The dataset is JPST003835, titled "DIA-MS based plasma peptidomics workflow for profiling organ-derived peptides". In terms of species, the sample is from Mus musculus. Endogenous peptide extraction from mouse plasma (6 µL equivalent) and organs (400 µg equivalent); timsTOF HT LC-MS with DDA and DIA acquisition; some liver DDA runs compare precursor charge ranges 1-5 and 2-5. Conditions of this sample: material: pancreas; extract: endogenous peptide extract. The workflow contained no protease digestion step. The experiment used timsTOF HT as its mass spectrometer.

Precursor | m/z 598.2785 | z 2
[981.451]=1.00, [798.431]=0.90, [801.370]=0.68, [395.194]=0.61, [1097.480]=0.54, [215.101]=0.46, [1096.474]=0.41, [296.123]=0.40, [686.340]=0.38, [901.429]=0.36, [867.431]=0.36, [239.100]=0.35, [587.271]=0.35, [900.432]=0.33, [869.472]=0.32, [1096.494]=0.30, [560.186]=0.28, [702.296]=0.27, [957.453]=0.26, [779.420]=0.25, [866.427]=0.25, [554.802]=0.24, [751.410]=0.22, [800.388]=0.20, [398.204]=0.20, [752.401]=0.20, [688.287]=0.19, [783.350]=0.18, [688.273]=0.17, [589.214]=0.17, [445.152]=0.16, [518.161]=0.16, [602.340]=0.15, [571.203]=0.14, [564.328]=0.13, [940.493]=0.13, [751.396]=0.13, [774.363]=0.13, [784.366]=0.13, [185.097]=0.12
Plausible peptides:
1) VDDDDKIVGGY, 99%
Molecular formula: C51H78N12O21; Theoretical neutral mass: 1194.5404 Da; Explained intensity: 54%; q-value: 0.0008; Residues whose order the peaks leave open: G10-Y11
Peak annotations: 215.101 (b(2)), 239.100 (y(2)), 296.123 (y(3)), 395.194 (y(4)), 445.152 (b(4)), 560.186 (b(5)), 688.273 (b(6)), 751.396 (y(7)), 783.350 (b(7)-18), 801.370 (b(7)), 866.427 (y(8)), 900.432 (b(8)), 901.429 (b(8) M+1), 957.453 (b(9)), 981.451 (y(9)), 1096.474 (y(10)), 1097.480 (y(10) M+1)